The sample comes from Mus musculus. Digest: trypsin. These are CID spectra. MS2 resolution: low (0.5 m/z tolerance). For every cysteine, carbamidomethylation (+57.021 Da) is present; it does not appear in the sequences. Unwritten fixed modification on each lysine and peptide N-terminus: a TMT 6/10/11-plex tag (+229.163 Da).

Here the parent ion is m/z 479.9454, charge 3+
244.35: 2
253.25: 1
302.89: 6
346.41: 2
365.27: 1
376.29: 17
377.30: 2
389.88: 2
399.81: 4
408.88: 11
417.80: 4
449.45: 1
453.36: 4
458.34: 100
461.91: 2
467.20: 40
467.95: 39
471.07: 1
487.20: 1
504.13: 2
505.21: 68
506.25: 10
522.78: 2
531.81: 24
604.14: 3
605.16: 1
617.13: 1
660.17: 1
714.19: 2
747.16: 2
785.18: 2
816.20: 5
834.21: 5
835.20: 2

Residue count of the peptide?
Residue count: 9.

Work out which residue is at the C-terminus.
Residue: lysine (K).

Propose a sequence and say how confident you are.
DLTTSSVEK [0.99]

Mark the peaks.
376.29,y1+
505.21,y2+
604.14,y3+
302.89,y3++
346.41,y4++
834.21,b6+
417.80,b6++
467.20,b7++
531.81,b8++
816.20,b6-H2O+
408.88,b6-H2O++
458.34,b2+ or b7-H2O++
377.30,y1+ M+1
506.25,y2+ M+1
605.16,y3+ M+1
835.20,b6+ M+1

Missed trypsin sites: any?
No missed cleavages.